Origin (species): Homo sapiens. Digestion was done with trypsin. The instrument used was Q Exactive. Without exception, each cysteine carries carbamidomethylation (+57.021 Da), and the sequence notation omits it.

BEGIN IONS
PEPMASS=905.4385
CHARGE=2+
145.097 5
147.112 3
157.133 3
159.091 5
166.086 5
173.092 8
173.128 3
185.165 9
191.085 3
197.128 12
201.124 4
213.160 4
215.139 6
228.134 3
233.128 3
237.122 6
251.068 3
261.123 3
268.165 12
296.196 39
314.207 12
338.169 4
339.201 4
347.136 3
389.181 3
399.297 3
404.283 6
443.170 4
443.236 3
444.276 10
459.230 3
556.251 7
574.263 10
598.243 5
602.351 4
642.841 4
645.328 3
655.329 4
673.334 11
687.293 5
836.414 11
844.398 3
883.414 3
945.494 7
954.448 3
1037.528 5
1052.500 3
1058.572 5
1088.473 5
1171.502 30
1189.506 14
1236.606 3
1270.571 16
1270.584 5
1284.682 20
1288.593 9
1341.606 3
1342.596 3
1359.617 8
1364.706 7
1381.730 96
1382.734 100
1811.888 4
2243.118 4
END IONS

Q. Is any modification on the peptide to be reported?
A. None to report.

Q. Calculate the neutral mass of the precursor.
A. 1808.862 Da, which is the difference m/z − 1.00728 multiplied by 2.

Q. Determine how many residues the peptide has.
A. The peptide is 18 residues long.

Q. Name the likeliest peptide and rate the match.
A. SMQGGLVGNDETVALTAF
Reliability: confident
Not ruled out: -

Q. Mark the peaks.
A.
mz,ion
166.086,y1
191.085,a2
228.134,internal-GGL
237.122,y2
338.169,y3
347.136,b3
443.170,b5-H2O
556.251,b6-H2O
574.263,b6
655.329,b7-H2O
673.334,b7
844.398,b9
1088.473,b11
1171.502,b12-H2O
1189.506,b12
1236.606,y12
1270.571,b13-H2O
1288.593,b13
1341.606,b14-H2O
1342.596,b14-NH3
1359.617,b14

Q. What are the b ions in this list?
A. b3, b6, b7, b9, b11, b12, b13 and b14.

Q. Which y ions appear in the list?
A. y1, y2, y3 and y12.

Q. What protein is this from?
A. Complement C4-A (C4A, P0C0L4), residues 1127 to 1144; number of other genes with the same peptide: 1.

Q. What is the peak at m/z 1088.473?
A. The peak at m/z 1088.473 is b11: the first 11 residues (SMQGGLVGNDE), charge 1+.